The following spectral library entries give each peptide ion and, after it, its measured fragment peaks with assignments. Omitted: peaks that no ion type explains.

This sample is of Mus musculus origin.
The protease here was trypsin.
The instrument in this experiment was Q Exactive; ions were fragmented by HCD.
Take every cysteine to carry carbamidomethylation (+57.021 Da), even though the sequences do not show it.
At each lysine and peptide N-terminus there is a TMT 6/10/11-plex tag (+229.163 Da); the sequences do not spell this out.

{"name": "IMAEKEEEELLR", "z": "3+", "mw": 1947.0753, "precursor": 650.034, "mz": [102.06, 112.09, 158.09, 175.12, 230.17, 271.18, 288.20, 315.26, 343.25, 401.29, 474.30, 487.31, 516.32, 530.33, 545.33, 580.84, 637.86, 645.36, 659.37, 674.37, 709.88, 737.90, 774.41, 788.42, 803.42, 830.95], "rel_int": [8, 5, 14, 65, 100, 6, 5, 17, 23, 15, 12, 5, 6, 11, 7, 9, 7, 12, 8, 7, 17, 4, 29, 6, 9, 9], "label": ["imm(E)", "imm(R-17)", "y1-17", "y1", "tag ion", "y2-17", "y2", "a1", "b1", "y3", "b2", "internal EK", "b5^2", "y4", "b3", "b6^2", "y8^2", "b7^2", "y5", "b4", "b8^2", "y10^2", "b9^2", "y6", "y11^2", "b10^2"]}
Est. probability: 99%

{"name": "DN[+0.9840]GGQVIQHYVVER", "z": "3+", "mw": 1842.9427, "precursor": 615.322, "mz": [101.07, 102.06, 110.07, 112.09, 136.08, 158.09, 175.12, 229.12, 230.17, 273.13, 287.14, 301.13, 304.16, 345.20, 401.71, 403.23, 460.23, 502.30, 517.25, 574.27, 665.36, 674.33, 702.33, 773.40, 801.40, 802.42, 912.47, 913.46, 914.47, 930.48, 1042.54], "rel_int": [16, 6, 64, 5, 14, 10, 56, 6, 62, 5, 5, 15, 5, 12, 6, 9, 20, 26, 15, 29, 42, 23, 100, 12, 41, 33, 5, 11, 18, 19, 11], "label": ["imm(Q)", "imm(E)", "imm(H)", "imm(R-17)", "imm(Y)", "y1-17", "y1", "internal VE", "tag ion", "internal HY-28", "y2-17", "internal HY", "y2", "b1", "y6^2", "y3", "b2", "y4", "b3", "b4", "y5", "a5", "b5", "a6", "b6", "y6", "y7-18", "y7-17", "b7", "y7", "b8"]}
Est. probability: 99%

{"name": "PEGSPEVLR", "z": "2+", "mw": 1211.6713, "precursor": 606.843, "mz": [102.06, 112.09, 158.09, 175.12, 230.17, 271.18, 288.20, 326.17, 387.27, 428.27, 456.27, 513.29, 572.32, 582.31, 600.32, 613.37, 757.42, 798.42, 826.42, 897.49, 925.48], "rel_int": [3, 7, 15, 68, 100, 9, 6, 7, 19, 7, 16, 6, 8, 4, 26, 6, 18, 9, 37, 6, 18], "label": ["imm(E)", "imm(R-17)", "y1-17", "y1", "tag ion", "y2-17", "y2", "internal PEV", "y3", "a2", "b2", "b3", "a4", "b4-18", "b4", "y5", "y7", "a6", "b6", "a7", "b7"]}
Est. probability: 99%